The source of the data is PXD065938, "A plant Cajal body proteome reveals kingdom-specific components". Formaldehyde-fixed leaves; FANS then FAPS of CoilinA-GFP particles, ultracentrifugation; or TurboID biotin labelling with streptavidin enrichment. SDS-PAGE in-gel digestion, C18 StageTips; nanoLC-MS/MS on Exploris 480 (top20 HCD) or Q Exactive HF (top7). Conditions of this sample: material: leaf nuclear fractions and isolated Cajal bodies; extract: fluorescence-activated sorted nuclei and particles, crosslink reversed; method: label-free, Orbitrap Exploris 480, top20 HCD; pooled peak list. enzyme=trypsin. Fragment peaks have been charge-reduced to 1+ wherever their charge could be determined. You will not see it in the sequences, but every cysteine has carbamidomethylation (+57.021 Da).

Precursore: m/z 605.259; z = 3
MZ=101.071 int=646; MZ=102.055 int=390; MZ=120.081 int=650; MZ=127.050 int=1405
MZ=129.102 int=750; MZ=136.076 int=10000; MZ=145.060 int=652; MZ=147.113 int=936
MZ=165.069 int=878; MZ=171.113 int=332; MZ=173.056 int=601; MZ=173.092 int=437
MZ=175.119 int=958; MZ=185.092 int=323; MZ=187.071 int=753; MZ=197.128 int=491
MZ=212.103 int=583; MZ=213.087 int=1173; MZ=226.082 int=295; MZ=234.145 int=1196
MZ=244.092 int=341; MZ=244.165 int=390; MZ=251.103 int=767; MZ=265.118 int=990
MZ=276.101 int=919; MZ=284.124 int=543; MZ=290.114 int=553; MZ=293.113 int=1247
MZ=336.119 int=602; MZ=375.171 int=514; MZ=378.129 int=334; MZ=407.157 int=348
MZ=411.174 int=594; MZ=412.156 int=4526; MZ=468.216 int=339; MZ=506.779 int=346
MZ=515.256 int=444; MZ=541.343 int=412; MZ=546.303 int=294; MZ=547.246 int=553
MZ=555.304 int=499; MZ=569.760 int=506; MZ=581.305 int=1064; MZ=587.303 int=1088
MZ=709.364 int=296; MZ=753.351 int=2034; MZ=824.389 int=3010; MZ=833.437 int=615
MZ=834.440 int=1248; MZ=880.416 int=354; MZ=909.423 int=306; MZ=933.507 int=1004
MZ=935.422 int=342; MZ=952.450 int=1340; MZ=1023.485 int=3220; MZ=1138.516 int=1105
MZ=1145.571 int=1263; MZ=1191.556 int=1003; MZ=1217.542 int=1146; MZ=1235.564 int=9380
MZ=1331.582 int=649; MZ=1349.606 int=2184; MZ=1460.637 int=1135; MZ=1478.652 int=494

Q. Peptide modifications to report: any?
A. No, nothing to report.

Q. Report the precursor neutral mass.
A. Neutral mass = 3 × (m/z − 1.00728) = 1812.755 Da.

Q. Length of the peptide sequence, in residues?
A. Residue count: 16.

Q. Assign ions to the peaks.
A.
- y1, 147.113
- y4, 581.305
- y6, 753.351
- y7, 824.389
- y8, 952.450
- y9, 1023.485
- y10, 1138.516
- y10++, 569.760
- y11, 1235.564
- y12, 1349.606
- y13, 1478.652
- b2, 173.056
- b3, 336.119
- y1-H2O, 129.102
- y8-NH3, 935.422
- y8-NH3++, 468.216
- y13-H2O, 1460.637
- a2, 145.060
- int PD-CO, 185.092
- int DA, 187.071
- int NP, 212.103
- int PD, 213.087
- int EN-H2O, 226.082
- int EN, 244.092
- int YE-CO, 265.118
- int PDA, 284.124
- int YE, 293.113
- int YEN, 407.157
- Imm-Q, 101.071
- Imm-E, 102.055
- Imm-Y, 136.076

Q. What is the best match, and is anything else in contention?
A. GDYENPDAQAGDDRYK
ID confidence: 99%
Could also be: none in contention

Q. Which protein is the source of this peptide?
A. U1 small nuclear ribonucleoprotein 70 kDa (LOC104228336, A0A1U7WWM7, Nicotiana sylvestris), residues 412 to 427; the same sequence is also encoded elsewhere (other genes: 1).

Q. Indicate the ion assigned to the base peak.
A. The ion Imm-Y accounts for m/z 136.076: the immonium ion of tyrosine.